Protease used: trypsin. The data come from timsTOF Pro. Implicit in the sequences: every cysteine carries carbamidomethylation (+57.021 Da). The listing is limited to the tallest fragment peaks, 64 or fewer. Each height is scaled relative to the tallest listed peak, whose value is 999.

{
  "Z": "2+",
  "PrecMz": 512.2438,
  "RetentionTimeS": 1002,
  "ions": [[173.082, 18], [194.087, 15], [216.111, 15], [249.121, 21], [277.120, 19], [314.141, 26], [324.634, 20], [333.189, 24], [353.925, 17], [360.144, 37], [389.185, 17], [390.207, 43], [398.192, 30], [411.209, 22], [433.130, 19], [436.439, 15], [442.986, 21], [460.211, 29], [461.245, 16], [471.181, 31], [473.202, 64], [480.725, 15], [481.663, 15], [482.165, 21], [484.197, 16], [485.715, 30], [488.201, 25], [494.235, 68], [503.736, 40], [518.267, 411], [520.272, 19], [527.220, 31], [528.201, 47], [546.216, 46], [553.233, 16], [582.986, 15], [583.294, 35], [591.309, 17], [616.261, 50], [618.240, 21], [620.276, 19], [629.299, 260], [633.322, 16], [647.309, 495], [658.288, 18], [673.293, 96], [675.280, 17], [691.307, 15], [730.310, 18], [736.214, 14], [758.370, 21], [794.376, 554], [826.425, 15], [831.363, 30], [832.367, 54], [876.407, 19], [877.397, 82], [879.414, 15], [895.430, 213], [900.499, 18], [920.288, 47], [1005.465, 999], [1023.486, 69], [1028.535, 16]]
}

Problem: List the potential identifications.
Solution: QTFEGAGWK (prob. 0.99)

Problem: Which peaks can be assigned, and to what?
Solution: int(TF) at 249.12, y2 at 333.19, y7-NH3^2 at 389.19, y3 at 390.21, y4 at 461.25, b4-H2O at 488.20, p-NH3^2 at 503.74, y5 at 518.27, b5-NH3 at 546.22, b6-H2O at 616.26, y6-H2O at 629.30, y6 at 647.31, b7-H2O at 673.29, b7 at 691.31, y7 at 794.38, y8-H2O at 877.40, y8 at 895.43, p at 1023.49

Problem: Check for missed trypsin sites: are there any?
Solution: Count: 0.